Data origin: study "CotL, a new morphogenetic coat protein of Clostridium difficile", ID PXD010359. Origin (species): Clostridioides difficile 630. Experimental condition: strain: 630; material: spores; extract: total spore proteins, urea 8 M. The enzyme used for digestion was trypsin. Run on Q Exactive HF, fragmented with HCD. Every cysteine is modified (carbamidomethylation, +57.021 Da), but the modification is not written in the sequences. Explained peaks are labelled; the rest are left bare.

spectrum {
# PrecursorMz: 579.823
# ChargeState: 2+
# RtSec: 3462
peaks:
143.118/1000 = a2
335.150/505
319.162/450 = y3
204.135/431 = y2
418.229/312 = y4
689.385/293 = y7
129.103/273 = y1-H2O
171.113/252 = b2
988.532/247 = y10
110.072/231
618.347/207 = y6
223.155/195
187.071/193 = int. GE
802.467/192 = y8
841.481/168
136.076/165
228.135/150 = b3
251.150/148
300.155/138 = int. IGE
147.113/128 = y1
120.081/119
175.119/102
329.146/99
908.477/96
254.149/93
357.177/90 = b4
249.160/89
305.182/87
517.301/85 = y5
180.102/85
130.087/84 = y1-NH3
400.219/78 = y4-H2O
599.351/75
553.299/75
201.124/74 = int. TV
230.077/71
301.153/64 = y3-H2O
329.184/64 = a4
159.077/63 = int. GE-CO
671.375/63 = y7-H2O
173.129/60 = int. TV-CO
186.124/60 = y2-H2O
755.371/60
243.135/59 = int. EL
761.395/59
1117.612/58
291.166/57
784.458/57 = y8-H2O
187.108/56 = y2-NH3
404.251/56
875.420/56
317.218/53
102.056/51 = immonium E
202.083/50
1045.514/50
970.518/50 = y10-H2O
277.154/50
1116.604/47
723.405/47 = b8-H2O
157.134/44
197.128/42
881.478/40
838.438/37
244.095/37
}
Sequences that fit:
1) GIGELATVVDGK, probability 99%
Molecular formula: C50H87N13O18
Bonds covered: 10 of 11
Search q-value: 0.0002
Protein match: Probable butyrate kinase (buk2, Q181W4)
Protein positions: 283-294
Organism: Clostridioides difficile
Order taken from the database: G1-I2